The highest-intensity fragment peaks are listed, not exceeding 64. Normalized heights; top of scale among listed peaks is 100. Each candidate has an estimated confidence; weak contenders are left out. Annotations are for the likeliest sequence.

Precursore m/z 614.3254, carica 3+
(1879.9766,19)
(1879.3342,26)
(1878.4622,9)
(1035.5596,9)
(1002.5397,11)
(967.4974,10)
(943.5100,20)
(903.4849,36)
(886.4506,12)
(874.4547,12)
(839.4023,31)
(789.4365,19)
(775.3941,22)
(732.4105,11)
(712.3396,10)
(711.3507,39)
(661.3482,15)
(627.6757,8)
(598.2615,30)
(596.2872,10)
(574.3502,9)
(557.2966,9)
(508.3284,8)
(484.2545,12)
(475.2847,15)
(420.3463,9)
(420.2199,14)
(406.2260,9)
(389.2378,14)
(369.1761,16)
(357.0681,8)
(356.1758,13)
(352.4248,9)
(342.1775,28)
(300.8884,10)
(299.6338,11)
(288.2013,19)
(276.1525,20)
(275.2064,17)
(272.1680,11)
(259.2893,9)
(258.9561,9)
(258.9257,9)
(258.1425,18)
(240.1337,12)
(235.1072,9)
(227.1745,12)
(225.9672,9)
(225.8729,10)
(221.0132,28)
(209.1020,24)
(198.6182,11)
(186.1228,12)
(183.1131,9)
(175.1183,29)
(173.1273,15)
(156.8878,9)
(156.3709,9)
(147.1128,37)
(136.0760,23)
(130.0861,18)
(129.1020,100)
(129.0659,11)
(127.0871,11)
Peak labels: none made
Candidate: unassigned

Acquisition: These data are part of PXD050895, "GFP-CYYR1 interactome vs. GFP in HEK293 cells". Sample organism: Homo sapiens. The sample: strain: HEK293; material: cell lysate; extract: GFP-Trap affinity pull-down. The proteins had been digested by trypsin. The fragmentation method was HCD, and the measurements were made on Q Exactive HF-X.